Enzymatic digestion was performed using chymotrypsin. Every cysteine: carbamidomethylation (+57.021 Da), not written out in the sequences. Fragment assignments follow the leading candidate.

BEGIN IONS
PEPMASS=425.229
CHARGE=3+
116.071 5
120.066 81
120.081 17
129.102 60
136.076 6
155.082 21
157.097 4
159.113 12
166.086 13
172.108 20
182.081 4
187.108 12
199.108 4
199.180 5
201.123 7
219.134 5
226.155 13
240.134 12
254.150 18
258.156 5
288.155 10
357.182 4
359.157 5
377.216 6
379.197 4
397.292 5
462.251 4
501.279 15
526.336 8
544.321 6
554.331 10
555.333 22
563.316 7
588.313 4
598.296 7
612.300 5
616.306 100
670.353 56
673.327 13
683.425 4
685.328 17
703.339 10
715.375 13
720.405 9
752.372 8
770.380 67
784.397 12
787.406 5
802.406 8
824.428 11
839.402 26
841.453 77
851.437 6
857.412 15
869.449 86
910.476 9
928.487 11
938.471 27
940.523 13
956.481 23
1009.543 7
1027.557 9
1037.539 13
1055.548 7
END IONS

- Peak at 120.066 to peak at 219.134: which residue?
  The separation is 99.068, consistent with valine (V) at residue mass 99.068.

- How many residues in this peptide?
  The peptide is 12 residues long.

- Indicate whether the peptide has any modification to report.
  No modification to report.

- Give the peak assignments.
  120.066 → y1
219.134 → y2
258.156 → b2
501.279 → b4
616.306 → b5
357.182 → b6 2+
770.380 → b7
869.449 → b8
1055.548 → b10
201.123 → y2-H2O
288.155 → y3-H2O
598.296 → b5-H2O
752.372 → b7-H2O
851.437 → b8-H2O
1037.539 → b10-H2O
588.313 → a5
841.453 → a8
1027.557 → a10
254.150 → internal-PGV
359.157 → internal-KDD

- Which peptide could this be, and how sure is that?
  TRKDDPGVVSVT
Reliability: 99%